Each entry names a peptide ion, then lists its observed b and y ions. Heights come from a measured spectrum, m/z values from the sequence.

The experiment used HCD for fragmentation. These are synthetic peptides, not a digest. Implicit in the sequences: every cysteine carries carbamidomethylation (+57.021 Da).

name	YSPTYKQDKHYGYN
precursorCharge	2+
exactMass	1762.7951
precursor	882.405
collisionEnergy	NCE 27
mz 133.061, i 2, ion y1
mz 251.103, i 5, ion b2
mz 296.124, i 3, ion y2
mz 449.203, i 4, ion b4
mz 516.209, i 9, ion y4
mz 612.266, i 2, ion b5
mz 624.804, i 3, ion b10++
mz 653.268, i 14, ion y5
mz 658.307, i 5, ion y10++
mz 706.336, i 19, ion b11++
mz 708.831, i 2, ion y11++
mz 734.846, i 11, ion b12++
mz 757.357, i 100, ion y12++
mz 781.363, i 11, ion y6
mz 800.873, i 22, ion y13++
mz 816.378, i 24, ion b13++
mz 868.420, i 5, ion b7
mz 896.390, i 6, ion y7
mz 983.447, i 9, ion b8
mz 1024.448, i 9, ion y8
mz 1111.542, i 5, ion b9
mz 1152.543, i 10, ion y9
mz 1248.601, i 3, ion b10
mz 1315.607, i 5, ion y10
mz 1416.654, i 2, ion y11
mz 1513.707, i 4, ion y12

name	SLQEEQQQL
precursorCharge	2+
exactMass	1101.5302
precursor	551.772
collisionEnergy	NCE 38
mz 132.102, i 100, ion y1
mz 201.123, i 93, ion b2
mz 260.160, i 29, ion y2
mz 329.182, i 72, ion b3
mz 458.225, i 38, ion b4
mz 587.267, i 37, ion b5

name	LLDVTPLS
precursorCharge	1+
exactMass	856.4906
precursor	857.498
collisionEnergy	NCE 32
mz 219.134, i 14, ion y2
mz 227.175, i 21, ion b2
mz 316.187, i 100, ion y3
mz 342.202, i 81, ion b3
mz 417.234, i 35, ion y4
mz 441.271, i 12, ion b4
mz 542.318, i 21, ion b5
mz 639.371, i 4, ion b6
mz 752.455, i 1, ion b7

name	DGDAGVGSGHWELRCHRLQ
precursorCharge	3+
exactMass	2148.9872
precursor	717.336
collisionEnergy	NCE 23
mz 147.076, i 27, ion y1
mz 173.056, i 3, ion b2
mz 288.083, i 19, ion b3
mz 359.120, i 7, ion b4
mz 416.141, i 12, ion b5
mz 491.772, i 5, ion y7++
mz 515.210, i 11, ion b6
mz 649.333, i 6, ion y9++
mz 717.862, i 55, ion y10++
mz 746.373, i 10, ion y11++
mz 789.889, i 9, ion y12++
mz 818.400, i 100, ion y13++
mz 867.934, i 16, ion y14++
mz 896.445, i 46, ion y15++
mz 931.963, i 13, ion y16++
mz 989.477, i 4, ion y17++

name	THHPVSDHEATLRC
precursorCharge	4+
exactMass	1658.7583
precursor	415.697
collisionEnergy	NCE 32
mz 179.048, i 13, ion y1
mz 188.590, i 12, ion b3++
mz 224.620, i 1, ion y3++
mz 239.114, i 78, ion b2
mz 286.651, i 4, ion b5++
mz 296.145, i 1, ion y7+++
mz 304.475, i 18, ion b8+++
mz 310.663, i 1, ion y5++
mz 330.167, i 3, ion b6++
mz 335.150, i 29, ion y2
mz 347.490, i 14, ion b9+++
mz 371.169, i 3, ion b10+++
mz 376.173, i 83, ion b3
mz 387.680, i 19, ion b7++
mz 428.872, i 9, ion y11+++
mz 443.714, i 32, ion y7++
mz 448.234, i 38, ion y3
mz 456.210, i 21, ion b8++
mz 473.226, i 1, ion b4
mz 474.558, i 3, ion y12+++
mz 501.227, i 7, ion y8++
mz 520.244, i 4, ion y13+++
mz 520.731, i 3, ion b9++
mz 544.743, i 33, ion y9++
mz 549.281, i 83, ion y4
mz 556.249, i 2, ion b10++
mz 572.294, i 2, ion b5
mz 594.277, i 20, ion y10++
mz 620.318, i 100, ion y5
mz 642.804, i 21, ion y11++
mz 711.333, i 2, ion y12++
mz 749.361, i 38, ion y6
mz 774.353, i 14, ion b7
mz 886.420, i 6, ion y7
mz 1001.447, i 3, ion y8
mz 1088.479, i 6, ion y9
mz 1187.547, i 1, ion y10

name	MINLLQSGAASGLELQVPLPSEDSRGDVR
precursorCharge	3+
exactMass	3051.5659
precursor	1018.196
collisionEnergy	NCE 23
mz 175.119, i 3, ion y1
mz 245.132, i 12, ion b2
mz 274.187, i 41, ion y2
mz 345.188, i 2, ion y6++
mz 359.175, i 57, ion b3
mz 402.702, i 1, ion y7++
mz 472.259, i 57, ion b4
mz 559.265, i 17, ion y10++
mz 585.343, i 22, ion b5
mz 615.807, i 1, ion y11++
mz 664.334, i 46, ion y12++
mz 689.369, i 8, ion y6
mz 713.401, i 9, ion b6
mz 713.868, i 10, ion y13++
mz 777.897, i 6, ion y14++
mz 800.433, i 7, ion b7
mz 834.439, i 7, ion y15++
mz 898.961, i 4, ion y16++
mz 928.492, i 5, ion b9
mz 955.503, i 3, ion y17++
mz 984.013, i 14, ion y18++
mz 999.529, i 6, ion b10
mz 1027.529, i 27, ion y19++
mz 1063.048, i 27, ion y20++
mz 1086.561, i 2, ion b11
mz 1098.566, i 12, ion y21++
mz 1117.523, i 2, ion y10
mz 1127.077, i 59, ion y22++
mz 1170.593, i 88, ion y23++
mz 1234.622, i 100, ion y24++
mz 1256.667, i 2, ion b13
mz 1291.164, i 58, ion y25++
mz 1327.660, i 1, ion y12
mz 1347.707, i 13, ion y26++
mz 1385.709, i 2, ion b14
mz 1404.728, i 17, ion y27++
mz 1498.793, i 1, ion b15
mz 1626.852, i 1, ion b16
mz 1667.871, i 1, ion y15
mz 1725.920, i 3, ion b17

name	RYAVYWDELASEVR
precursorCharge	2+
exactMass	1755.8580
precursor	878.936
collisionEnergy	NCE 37
mz 175.119, i 67, ion y1
mz 274.187, i 100, ion y2
mz 320.172, i 5, ion b2
mz 391.209, i 6, ion b3
mz 403.230, i 6, ion y3
mz 477.727, i 3, ion b7++
mz 490.277, i 19, ion b4
mz 542.248, i 5, ion b8++
mz 561.299, i 7, ion y5
mz 598.790, i 2, ion b9++
mz 634.301, i 2, ion y10++
mz 634.309, i 2, ion b10++
mz 653.341, i 19, ion b5
mz 674.383, i 24, ion y6
mz 803.426, i 61, ion y7
mz 839.420, i 14, ion b6
mz 918.453, i 16, ion y8
mz 954.447, i 70, ion b7
mz 1083.489, i 44, ion b8
mz 1104.532, i 20, ion y9
mz 1196.573, i 11, ion b9
mz 1267.595, i 33, ion y10
mz 1267.611, i 33, ion b10
mz 1354.643, i 5, ion b11
mz 1366.664, i 11, ion y11
mz 1437.701, i 17, ion y12
mz 1483.685, i 24, ion b12
mz 1582.754, i 4, ion b13
mz 1600.764, i 16, ion y13

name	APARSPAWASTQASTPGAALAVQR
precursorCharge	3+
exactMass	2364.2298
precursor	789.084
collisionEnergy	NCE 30
mz 169.097, i 2, ion b2
mz 175.119, i 4, ion y1
mz 240.134, i 1, ion b3
mz 290.664, i 1, ion b6++
mz 303.178, i 4, ion y2
mz 396.235, i 2, ion b4
mz 402.246, i 4, ion y3
mz 419.222, i 11, ion b8++
mz 441.761, i 28, ion y9++
mz 454.741, i 13, ion b9++
mz 473.283, i 8, ion y4
mz 483.267, i 5, ion b5
mz 492.285, i 3, ion y10++
mz 498.257, i 6, ion b10++
mz 548.780, i 3, ion b11++
mz 580.320, i 3, ion b6
mz 586.367, i 7, ion y5
mz 612.810, i 10, ion b12++
mz 648.328, i 11, ion b13++
mz 651.357, i 10, ion b7
mz 657.404, i 9, ion y6
mz 691.844, i 2, ion b14++
mz 728.441, i 6, ion y7
mz 742.368, i 1, ion b15++
mz 785.463, i 13, ion y8
mz 837.437, i 16, ion b8
mz 882.516, i 100, ion y9
mz 890.442, i 1, ion b19++
mz 893.466, i 1, ion y18++
mz 908.474, i 19, ion b9
mz 983.563, i 11, ion y10
mz 995.506, i 8, ion b10
mz 1070.595, i 22, ion y11
mz 1096.553, i 6, ion b11
mz 1141.632, i 14, ion y12
mz 1224.612, i 3, ion b12
mz 1269.691, i 4, ion y13
mz 1295.649, i 3, ion b13
mz 1370.739, i 1, ion y14
mz 1382.681, i 2, ion b14
mz 1457.771, i 1, ion y15
mz 1483.729, i 4, ion b15

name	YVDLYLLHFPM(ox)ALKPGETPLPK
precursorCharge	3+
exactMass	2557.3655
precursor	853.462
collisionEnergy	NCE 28
mz 147.113, i 8, ion y1
mz 244.166, i 85, ion y2
mz 263.139, i 32, ion b2
mz 357.250, i 3, ion y3
mz 378.166, i 64, ion b3
mz 419.737, i 6, ion y8++
mz 454.302, i 10, ion y4
mz 483.785, i 8, ion y9++
mz 491.250, i 23, ion b4
mz 555.350, i 10, ion y5
mz 654.313, i 15, ion b5
mz 697.889, i 23, ion y13++
mz 704.852, i 8, ion b11++
mz 740.371, i 12, ion b12++
mz 741.414, i 6, ion y7
mz 767.397, i 18, ion b6
mz 771.423, i 25, ion y14++
mz 796.913, i 6, ion b13++
mz 838.467, i 100, ion y8
mz 839.953, i 55, ion y15++
mz 880.482, i 10, ion b7
mz 896.495, i 30, ion y16++
mz 953.037, i 26, ion y17++
mz 966.562, i 12, ion y9
mz 1017.540, i 11, ion b8
mz 1034.569, i 24, ion y18++
mz 1053.042, i 4, ion b18++
mz 1091.111, i 6, ion y19++
mz 1148.624, i 36, ion y20++
mz 1158.111, i 20, ion b20++
mz 1164.609, i 11, ion b9
mz 1198.158, i 3, ion y21++
mz 1394.771, i 14, ion y13
mz 1479.734, i 5, ion b12
mz 1592.818, i 10, ion b13

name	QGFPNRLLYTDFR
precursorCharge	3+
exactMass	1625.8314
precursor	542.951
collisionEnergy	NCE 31
mz 175.119, i 4, ion y1
mz 186.087, i 7, ion b2
mz 269.635, i 1, ion y4++
mz 322.187, i 100, ion y2
mz 333.156, i 8, ion b3
mz 351.166, i 2, ion y5++
mz 407.222, i 1, ion b7++
mz 437.214, i 6, ion y3
mz 538.262, i 19, ion y4
mz 542.301, i 2, ion y8++
mz 599.322, i 10, ion y9++
mz 647.849, i 71, ion y10++
mz 701.325, i 33, ion y5
mz 721.383, i 19, ion y11++
mz 749.894, i 19, ion y12++
mz 814.409, i 7, ion y6
mz 926.521, i 1, ion b8
mz 927.493, i 4, ion y7

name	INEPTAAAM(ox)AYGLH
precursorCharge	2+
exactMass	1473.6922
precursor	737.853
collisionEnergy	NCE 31
mz 156.077, i 32, ion y1
mz 228.134, i 100, ion b2
mz 269.161, i 5, ion y2
mz 326.182, i 22, ion y3
mz 357.177, i 45, ion b3
mz 389.681, i 2, ion y7++
mz 425.200, i 1, ion y8++
mz 454.230, i 1, ion b4
mz 460.718, i 3, ion y9++
mz 489.246, i 17, ion y4
mz 511.242, i 4, ion y10++
mz 555.277, i 1, ion b5
mz 559.769, i 75, ion y11++
mz 560.283, i 50, ion y5
mz 624.290, i 4, ion y12++
mz 626.314, i 4, ion b6
mz 681.311, i 1, ion y13++
mz 697.352, i 3, ion b7
mz 707.318, i 17, ion y6
mz 768.389, i 1, ion b8
mz 778.355, i 36, ion y7
mz 849.392, i 33, ion y8
mz 915.424, i 1, ion b9
mz 920.429, i 21, ion y9
mz 986.461, i 1, ion b10
mz 1021.477, i 15, ion y10
mz 1118.530, i 57, ion y11
mz 1247.573, i 6, ion y12
mz 1361.615, i 2, ion y13